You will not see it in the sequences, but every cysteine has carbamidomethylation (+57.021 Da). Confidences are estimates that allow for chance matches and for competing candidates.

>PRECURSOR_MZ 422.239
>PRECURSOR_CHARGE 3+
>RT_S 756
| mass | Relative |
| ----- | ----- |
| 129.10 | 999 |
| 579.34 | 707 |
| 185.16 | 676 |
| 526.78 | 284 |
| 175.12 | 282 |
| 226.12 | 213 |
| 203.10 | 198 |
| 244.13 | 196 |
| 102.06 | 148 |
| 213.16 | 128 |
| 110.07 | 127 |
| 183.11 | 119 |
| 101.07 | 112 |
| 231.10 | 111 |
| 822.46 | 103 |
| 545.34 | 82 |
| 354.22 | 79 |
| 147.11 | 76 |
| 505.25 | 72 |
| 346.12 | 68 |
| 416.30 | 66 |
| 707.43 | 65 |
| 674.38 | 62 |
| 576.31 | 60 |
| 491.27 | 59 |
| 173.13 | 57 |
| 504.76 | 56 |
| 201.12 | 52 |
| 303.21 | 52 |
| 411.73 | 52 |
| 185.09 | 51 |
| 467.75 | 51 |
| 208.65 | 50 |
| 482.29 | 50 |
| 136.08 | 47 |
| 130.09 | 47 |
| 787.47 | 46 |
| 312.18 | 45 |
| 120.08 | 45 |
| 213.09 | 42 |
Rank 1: IVTEDKPGIHR (confident)
Modified residues: none
Calculated mass: 1263.6935 Da
Intensity explained: 63%
Backbone bonds with an ion: 8 of 10
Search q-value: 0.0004
Source protein: Aminotransferase (Cthe_0580, A3DCY7)
Protein positions: 58-68
Taxon: Acetivibrio thermocellus
Precursor neutral mass: 1263.695 Da
Order taken from the database: T3-E4, G8-I9
Ions assigned: {"579.34": "y5", "185.16": "a2", "526.78": "y9(2+)", "175.12": "y1", "203.10": "int TE-CO", "244.13": "int DK", "102.06": "imm E", "213.16": "b2", "110.07": "imm H", "183.11": "int VT-H2O", "231.10": "int TE", "822.46": "y7", "354.22": "y6(2+)", "346.12": "int TED", "707.43": "y6", "576.31": "y10(2+)", "173.13": "int VT-CO", "201.12": "int VT", "411.73": "y7(2+)", "482.29": "y4", "312.18": "y2", "213.09": "int TE-H2O"}

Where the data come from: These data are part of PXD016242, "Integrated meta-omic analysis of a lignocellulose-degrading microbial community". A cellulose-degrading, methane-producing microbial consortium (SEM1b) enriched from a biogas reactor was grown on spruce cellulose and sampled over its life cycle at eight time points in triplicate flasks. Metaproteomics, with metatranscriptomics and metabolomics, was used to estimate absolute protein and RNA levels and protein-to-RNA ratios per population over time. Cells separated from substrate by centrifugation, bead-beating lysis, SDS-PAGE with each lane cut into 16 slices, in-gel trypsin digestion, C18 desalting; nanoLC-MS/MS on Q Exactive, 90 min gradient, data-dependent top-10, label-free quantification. Recorded for this sample: organism: SEM1b microbial consortium (Ruminiclostridium thermocellum, Coprothermobacter proteolyticus, Methanothermobacter thermautotrophicus and others); material: cells from culture; medium: spruce cellulose medium; time: 38 h. Peptides were generated by digestion with trypsin. Setup: Q Exactive, HCD.